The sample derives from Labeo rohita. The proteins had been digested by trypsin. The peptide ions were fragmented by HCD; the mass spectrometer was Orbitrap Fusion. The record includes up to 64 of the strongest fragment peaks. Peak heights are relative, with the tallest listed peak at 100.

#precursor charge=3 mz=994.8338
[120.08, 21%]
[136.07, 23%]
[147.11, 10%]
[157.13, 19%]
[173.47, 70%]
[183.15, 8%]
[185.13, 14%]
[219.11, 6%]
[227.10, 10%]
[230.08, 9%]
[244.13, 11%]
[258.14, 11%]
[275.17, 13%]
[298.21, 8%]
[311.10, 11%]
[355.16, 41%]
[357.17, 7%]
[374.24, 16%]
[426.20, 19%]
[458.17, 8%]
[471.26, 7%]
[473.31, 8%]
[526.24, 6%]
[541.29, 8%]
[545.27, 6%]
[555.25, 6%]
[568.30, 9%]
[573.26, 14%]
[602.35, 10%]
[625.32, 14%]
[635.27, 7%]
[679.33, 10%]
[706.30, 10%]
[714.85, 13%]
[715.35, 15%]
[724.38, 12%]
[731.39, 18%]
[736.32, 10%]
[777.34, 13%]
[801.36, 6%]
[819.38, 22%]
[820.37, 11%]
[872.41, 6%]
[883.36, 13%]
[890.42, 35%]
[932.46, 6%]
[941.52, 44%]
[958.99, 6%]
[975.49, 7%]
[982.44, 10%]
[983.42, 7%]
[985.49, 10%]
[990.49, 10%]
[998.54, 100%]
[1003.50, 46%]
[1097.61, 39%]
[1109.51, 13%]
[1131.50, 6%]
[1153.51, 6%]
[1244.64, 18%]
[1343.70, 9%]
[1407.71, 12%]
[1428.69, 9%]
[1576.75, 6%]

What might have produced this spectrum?
AILGGEYDALPEQAFYM[+15.9949]VGPIEEVVQK (confidence 99%)

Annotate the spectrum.
120.08 is imm F | 136.07 is imm Y | 147.11 is y1 | 157.13 is a2 | 185.13 is b2 | 227.10 is int(PE) | 258.14 is y2-NH3 | 275.17 is y2 | 298.21 is b3 | 311.10 is int(YM[+15.9949]) | 355.16 is int(PEQ) | 357.17 is int(LGGE) | 374.24 is y3 | 426.20 is int(PEQA) | 458.17 is int(FYM[+15.9949]) | 471.26 is y8++ | 473.31 is y4 | 541.29 is b6 | 573.26 is int(PEQAF) | 602.35 is y5 | 731.39 is y6 | 736.32 is int(PEQAFY) | 819.38 is b8 | 872.41 is b9-H2O | 890.42 is b9 | 941.52 is y8 | 985.49 is b10-H2O | 990.49 is y17++ | 998.54 is y9 | 1003.50 is b10 | 1097.61 is y10 | 1244.64 is y11 | 1407.71 is y12 | 1428.69 is b14